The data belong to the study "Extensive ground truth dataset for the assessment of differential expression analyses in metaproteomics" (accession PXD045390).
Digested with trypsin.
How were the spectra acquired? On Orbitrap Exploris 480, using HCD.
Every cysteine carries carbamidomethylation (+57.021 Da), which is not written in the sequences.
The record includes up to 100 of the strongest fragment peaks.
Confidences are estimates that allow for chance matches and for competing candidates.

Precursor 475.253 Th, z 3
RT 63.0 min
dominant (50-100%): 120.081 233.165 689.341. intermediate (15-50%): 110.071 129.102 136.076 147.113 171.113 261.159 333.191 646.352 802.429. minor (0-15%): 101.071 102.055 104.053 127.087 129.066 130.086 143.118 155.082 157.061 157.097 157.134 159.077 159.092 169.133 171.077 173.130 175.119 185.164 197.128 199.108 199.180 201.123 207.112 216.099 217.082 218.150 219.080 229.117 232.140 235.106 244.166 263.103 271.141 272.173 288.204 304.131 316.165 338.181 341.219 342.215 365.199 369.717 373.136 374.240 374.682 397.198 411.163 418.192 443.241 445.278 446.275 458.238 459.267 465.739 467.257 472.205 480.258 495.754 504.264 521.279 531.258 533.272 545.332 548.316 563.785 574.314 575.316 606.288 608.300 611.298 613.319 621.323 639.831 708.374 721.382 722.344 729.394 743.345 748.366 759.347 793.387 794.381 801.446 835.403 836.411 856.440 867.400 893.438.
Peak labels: 147.113 is y1 +K; 333.191 is y2 +W; 606.288 is y5 +TGD; 743.345 is y6 +H; 563.785 is y10²⁺; 613.319 is y11²⁺ +V; 199.108 is b2 +TP; 129.102 is y1-H2O; 130.086 is y1-NH3; 316.165 is y2-NH3; 216.099 is y3-NH3²⁺; 171.113 is a2; 110.071 is imm H; 159.092 is imm W
Best hit: TPVGNVIHTGDWK - 90%
Chemical formula: C64H98N18O19 | Calculated mass: 1422.7256 Da | Matched intensity: 20%